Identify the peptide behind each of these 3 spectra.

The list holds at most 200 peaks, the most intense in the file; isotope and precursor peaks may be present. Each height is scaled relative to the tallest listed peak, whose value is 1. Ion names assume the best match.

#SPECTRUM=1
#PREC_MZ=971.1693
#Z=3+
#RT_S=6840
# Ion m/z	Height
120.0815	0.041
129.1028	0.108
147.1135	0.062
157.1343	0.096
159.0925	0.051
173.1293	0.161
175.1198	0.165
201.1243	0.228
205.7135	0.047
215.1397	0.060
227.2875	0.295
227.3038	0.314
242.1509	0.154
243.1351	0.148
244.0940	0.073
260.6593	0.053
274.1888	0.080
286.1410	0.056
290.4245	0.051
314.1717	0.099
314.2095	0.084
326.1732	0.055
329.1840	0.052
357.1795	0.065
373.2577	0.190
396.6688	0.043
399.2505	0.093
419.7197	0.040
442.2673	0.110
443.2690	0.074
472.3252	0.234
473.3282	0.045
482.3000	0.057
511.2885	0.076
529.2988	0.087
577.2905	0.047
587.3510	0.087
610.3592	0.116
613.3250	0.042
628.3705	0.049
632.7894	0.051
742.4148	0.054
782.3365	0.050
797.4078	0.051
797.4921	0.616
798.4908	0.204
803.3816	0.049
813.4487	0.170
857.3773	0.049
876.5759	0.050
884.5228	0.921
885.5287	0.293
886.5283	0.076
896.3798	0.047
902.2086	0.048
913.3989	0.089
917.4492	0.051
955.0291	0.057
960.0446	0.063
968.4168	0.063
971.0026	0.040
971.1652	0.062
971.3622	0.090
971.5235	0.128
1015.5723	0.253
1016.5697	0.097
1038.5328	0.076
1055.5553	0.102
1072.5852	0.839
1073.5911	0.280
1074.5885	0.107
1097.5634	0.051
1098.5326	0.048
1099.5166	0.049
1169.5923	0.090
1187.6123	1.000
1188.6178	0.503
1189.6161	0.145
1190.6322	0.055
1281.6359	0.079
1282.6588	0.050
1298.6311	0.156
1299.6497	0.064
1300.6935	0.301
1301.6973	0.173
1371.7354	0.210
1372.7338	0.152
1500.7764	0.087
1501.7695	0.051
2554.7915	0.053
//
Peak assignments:
mz,ion
173.13,a2
175.12,y1
201.12,b2
215.14,internal-EL-CO
242.15,internal-IQ
243.14,internal-EL
244.09,internal-GGE
274.19,y2
286.14,internal-IDG
314.17,internal-LEA
314.21,b3
326.17,internal-PLD
329.18,internal-IQS
357.18,internal-GGEL
373.26,y3
399.25,y7++
442.27,b4
472.33,y4
473.33,y4 isotope
511.29,b5-H2O
529.30,b5
587.35,y5
610.36,b6-H2O
628.37,b6
742.41,b7
797.49,y7
798.49,y7 isotope
813.45,b8
884.52,y8
885.53,y8 isotope
886.53,y8 2nd isotope
971.17,p+++
1015.57,y9
1016.57,y9 isotope
1038.53,b10-NH3
1055.56,b10
1072.59,y10
1073.59,y10 isotope
1074.59,y10 2nd isotope
1169.59,b12
1187.61,y11
1188.62,y11 isotope
1189.62,y11 2nd isotope
1298.63,b13
1300.69,y12
1301.70,y12 isotope
1371.74,y13
1372.73,y13 isotope
1500.78,y14
1501.77,y14 isotope
Proposed peptide: SIIQSVNANQGGELEAIDGMSPLDVVVR (99%)

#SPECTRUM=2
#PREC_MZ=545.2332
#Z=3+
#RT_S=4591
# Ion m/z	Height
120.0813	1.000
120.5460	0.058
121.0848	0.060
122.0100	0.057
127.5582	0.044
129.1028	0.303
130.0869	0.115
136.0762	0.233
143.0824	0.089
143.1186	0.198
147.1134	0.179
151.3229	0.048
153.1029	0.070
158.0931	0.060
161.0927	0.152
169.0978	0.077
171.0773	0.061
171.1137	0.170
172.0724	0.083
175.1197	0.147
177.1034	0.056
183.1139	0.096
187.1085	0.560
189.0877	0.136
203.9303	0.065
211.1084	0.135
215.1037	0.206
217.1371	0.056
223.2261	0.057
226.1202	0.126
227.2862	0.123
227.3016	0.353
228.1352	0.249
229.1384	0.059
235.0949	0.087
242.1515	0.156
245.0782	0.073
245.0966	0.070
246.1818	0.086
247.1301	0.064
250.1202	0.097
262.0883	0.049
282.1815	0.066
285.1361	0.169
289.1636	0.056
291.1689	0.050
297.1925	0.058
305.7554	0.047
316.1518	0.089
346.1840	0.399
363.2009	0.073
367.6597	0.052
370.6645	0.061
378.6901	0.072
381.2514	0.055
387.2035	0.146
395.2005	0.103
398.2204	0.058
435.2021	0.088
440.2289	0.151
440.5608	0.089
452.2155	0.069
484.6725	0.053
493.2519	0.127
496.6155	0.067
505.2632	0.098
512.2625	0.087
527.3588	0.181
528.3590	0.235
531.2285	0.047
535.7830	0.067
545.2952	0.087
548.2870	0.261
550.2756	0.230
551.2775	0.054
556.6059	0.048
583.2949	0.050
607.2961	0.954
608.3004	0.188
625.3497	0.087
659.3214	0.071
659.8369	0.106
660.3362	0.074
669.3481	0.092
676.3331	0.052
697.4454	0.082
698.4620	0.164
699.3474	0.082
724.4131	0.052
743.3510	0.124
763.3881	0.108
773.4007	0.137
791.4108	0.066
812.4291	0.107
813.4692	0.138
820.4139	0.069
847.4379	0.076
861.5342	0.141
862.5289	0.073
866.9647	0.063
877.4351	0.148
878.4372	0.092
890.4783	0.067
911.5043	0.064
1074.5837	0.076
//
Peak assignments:
mz,ion
120.08,immonium F
121.08,immonium F isotope
158.09,y1-NH3
161.09,a2
171.08,b2-H2O
172.07,internal-GGG
175.12,y1
189.09,b2
247.13,y5++
289.16,y3
346.18,y4
493.25,y5
550.28,y6
551.28,y6 isotope
607.30,y7
608.30,y7 isotope
763.39,y9
820.41,y10
877.44,y11
878.44,y11 isotope
Proposed peptide: STSGFC[+45.9877]QGGGVGGFGGGR (99%)

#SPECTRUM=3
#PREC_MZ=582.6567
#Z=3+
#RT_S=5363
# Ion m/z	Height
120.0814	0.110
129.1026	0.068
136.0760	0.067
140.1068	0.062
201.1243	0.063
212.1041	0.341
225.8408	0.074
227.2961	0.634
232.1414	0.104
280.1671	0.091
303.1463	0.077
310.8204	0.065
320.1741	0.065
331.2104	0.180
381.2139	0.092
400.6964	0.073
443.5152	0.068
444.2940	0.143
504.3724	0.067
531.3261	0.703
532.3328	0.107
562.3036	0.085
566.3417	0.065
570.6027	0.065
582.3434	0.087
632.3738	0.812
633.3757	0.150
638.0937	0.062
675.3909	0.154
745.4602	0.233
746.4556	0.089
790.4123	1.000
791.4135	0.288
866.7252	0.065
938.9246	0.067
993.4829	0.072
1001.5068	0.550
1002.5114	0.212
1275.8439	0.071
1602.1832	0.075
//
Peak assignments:
mz,ion
136.08,immonium Y
201.12,internal-SL
212.10,internal-PN
232.14,y2
303.15,b2-NH3
320.17,b2
331.21,y3
444.29,y4
531.33,y5
532.33,y5 isotope
562.30,b4
632.37,y6
633.38,y6 isotope
675.39,b5
745.46,y7
790.41,b6
791.41,b6 isotope
1001.51,b8
1002.51,b8 isotope
Proposed peptide: YRIELDPNLTSLVGR (99%)

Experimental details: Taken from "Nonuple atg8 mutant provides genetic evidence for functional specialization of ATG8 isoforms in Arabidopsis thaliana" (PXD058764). Sampled organism(s): Arabidopsis thaliana. The study tests whether the nine ATG8 isoforms of Arabidopsis thaliana have specialised functions, using a nonuple atg8 mutant complemented with single isoforms. Proximity labelling proteomics (TurboID fused to ATG8A or ATG8H, with TurboID alone as control) in seedlings under nitrogen starvation or control medium identifies isoform-specific interactors. Sample conditions: strain: Col-0; material: seedlings, 7-day-old; extract: streptavidin pull-down of biotinylated proteins, on-bead trypsin digest. Proteins were cut into peptides with trypsin. MS/MS on Orbitrap Exploris 480, fragmentation by HCD.